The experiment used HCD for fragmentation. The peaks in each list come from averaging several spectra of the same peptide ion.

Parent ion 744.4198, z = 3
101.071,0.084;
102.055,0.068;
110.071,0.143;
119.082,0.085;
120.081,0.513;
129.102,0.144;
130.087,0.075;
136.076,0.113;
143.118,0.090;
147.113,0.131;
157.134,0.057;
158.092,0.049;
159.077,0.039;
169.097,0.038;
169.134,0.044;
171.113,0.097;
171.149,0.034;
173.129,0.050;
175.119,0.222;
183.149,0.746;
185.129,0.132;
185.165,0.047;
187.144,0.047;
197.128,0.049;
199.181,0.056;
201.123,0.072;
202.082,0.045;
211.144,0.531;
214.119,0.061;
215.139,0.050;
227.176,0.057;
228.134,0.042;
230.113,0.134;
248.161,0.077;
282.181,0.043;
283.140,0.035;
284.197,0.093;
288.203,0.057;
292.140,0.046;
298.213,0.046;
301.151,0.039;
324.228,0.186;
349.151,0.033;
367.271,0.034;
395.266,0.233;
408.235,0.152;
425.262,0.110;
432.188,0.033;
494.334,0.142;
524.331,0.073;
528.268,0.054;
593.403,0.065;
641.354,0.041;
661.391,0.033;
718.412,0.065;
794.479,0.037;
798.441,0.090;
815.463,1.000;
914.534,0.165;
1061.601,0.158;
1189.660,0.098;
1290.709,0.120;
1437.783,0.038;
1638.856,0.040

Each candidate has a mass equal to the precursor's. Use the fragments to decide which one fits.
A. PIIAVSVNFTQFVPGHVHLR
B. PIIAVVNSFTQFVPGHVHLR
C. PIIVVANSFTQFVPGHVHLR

Chosen: B (PIIAVVNSFTQFVPGHVHLR). Tally of matched b and y ions: 18 for A, 20 for B and 18 for C.

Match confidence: 0.99
Ions assigned: 101.07 is imm Q | 110.07 is imm H | 120.08 is imm F | 143.12 is AV-CO internal | 157.13 is IA-CO internal | 158.09 is y1-NH3 | 169.13 is VP-CO internal | 171.11 is AV internal | 175.12 is y1 | 183.15 is a2 | 185.13 is IA internal | 197.13 is VP internal | 199.18 is II-CO internal | 202.08 is NS internal | 211.14 is b2 | 214.12 is VN internal | 227.18 is II internal | 230.11 is TQ internal | 283.14 is VNS-H2O internal | 284.20 is IAV internal | 288.20 is y2 | 292.14 is PGH internal | 298.21 is IIA internal | 301.15 is VNS internal | 324.23 is b3 | 349.15 is NSF internal | 367.27 is a4 | 395.27 is b4 | 408.24 is y7++ | 425.26 is y3 | 494.33 is b5 | 524.33 is y4 | 528.27 is PGHVH internal | 593.40 is b6 | 641.35 is PGHVHL internal | 661.39 is y5 | 718.41 is y6 | 794.48 is b8 | 798.44 is y7-NH3 | 815.46 is y7 | 914.53 is y8 | 1061.60 is y9 | 1189.66 is y10 | 1290.71 is y11 | 1437.78 is y12 | 1638.86 is y14